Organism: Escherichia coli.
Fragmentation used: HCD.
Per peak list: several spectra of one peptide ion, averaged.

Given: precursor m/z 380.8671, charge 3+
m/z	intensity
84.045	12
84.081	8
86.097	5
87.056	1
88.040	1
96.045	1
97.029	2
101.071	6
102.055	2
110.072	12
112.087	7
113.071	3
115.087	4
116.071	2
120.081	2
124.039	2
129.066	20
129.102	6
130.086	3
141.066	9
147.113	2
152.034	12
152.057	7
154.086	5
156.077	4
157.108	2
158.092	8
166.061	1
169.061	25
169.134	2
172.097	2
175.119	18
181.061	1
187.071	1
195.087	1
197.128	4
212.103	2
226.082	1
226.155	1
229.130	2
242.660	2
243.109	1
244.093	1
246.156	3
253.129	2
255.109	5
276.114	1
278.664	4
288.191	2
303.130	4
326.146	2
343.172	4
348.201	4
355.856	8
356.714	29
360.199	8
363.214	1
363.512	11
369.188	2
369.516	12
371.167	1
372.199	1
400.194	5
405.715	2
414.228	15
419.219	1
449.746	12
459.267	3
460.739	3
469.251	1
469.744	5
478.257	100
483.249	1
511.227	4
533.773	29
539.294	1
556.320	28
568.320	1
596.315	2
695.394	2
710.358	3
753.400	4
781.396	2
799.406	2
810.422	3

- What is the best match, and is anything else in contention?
  GQGADRPVNAR
Conf.: 99%

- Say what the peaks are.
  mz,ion
175.12,y1
246.16,y2
360.20,y3
459.27,y4
556.32,y5
278.66,y5^2+
356.71,y6^2+
414.23,y7^2+
449.75,y8^2+
478.26,y9^2+
243.11,b3
781.40,b8
157.11,y1-H2O
229.13,y2-NH3
343.17,y3-NH3
539.29,y5-NH3
695.39,y6-NH3
348.20,y6-NH3^2+
810.42,y7-NH3
405.72,y7-NH3^2+
469.25,y9-H2O^2+
469.74,y9-NH3^2+
533.77,y10-NH3^2+
169.06,b2-NH3
226.08,b3-NH3
158.09,a2
753.40,a8
129.07,internal GA
169.13,internal PV-CO
187.07,internal AD
197.13,internal PV
244.09,internal GAD
369.19,internal DRP
400.19,internal GADR
84.05,Q-NH3 immonium
87.06,N immonium
88.04,D immonium
101.07,Q immonium
112.09,R-NH3 immonium

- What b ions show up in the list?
  b3 and b8.

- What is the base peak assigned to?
  Peak m/z 478.257 -> y9^2+: the last 9 residues (GADRPVNAR), charge 2+.

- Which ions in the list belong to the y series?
  y1, y2, y3, y4, y5, y6, y7, y8 and y9.